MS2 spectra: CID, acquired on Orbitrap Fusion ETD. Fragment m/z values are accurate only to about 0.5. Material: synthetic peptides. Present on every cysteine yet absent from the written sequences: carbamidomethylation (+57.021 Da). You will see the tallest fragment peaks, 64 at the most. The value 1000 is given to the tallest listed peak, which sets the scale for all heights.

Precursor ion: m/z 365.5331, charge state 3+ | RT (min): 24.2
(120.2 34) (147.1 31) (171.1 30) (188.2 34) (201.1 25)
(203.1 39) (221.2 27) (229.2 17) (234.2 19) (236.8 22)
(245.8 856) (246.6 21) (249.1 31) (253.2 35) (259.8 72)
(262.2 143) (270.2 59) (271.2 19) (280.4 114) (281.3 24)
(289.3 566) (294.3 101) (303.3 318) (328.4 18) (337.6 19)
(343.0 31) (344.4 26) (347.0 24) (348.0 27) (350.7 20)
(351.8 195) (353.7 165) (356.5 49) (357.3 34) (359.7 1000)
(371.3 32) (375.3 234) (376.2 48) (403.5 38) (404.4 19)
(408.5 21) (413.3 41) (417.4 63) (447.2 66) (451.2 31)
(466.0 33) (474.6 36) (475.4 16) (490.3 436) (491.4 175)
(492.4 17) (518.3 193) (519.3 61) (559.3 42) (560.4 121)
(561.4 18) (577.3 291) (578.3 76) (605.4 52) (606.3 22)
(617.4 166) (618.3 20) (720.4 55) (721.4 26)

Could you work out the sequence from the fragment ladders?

Charge 3+ and m/z 365.5331 put the neutral mass of the precursor at 1093.577 Da.

Stepping through the y ions from the C-terminus, beginning from water plus a proton (19.018):
y1 147.1: +128.1 = K/Q
y2 262.2: +115.1 = D
y3 375.3: +113.1 = L/I
y4 490.3: +115.0 = D
y5 577.3: +87.0 = S
MH+ exceeds the last y ion by 517.3, corresponding to unidentified residues

b ladder from the N-terminus, baseline proton = 1.007:
b2 270.2: +269.2 = a gap, perhaps L/I + R
b3 371.3: +101.1 = T
b4 518.3: +147.0 = F
b5 605.4: +87.1 = S
b6 720.4: +115.0 = D
Delta mass, final b ion to full peptide (MH+ minus water): 356.2 = unidentified residues

Reading, N- to C-terminus: (269.2 Da)TFSDLD(K/Q) (unresolved stretches are given as masses). Each L may be isoleucine.

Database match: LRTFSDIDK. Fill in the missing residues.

LR weighs 269.185, for the gap of 269.2.
Peptide mass: 1093.577 Da (calculated).

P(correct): 99%
Fragment annotation:
- y1+, 147.1
- y2+, 262.2
- y3+, 375.3
- y4+, 490.3
- y4++, 245.8
- y5+, 577.3
- y5++, 289.3
- y7++, 413.3
- b2+, 270.2
- b3+, 371.3
- b4+, 518.3
- b4++, 259.8
- b5+, 605.4
- b5++, 303.3
- b6+, 720.4
- b7++, 417.4
- y5-NH3+, 560.4
- y5-H2O++, 280.4
- y6-H2O++, 353.7
- b2-NH3+, 253.2
- b5-H2O++, 294.3
- b6-H2O++, 351.8
- parent-H2O+++, 359.7
- imm F, 120.2
- y3+ isotope, 376.2
- b4+ isotope, 519.3
- y5-NH3+ isotope, 561.4
- y5+ isotope, 578.3
- b5+ isotope, 606.3
- b6+ isotope, 721.4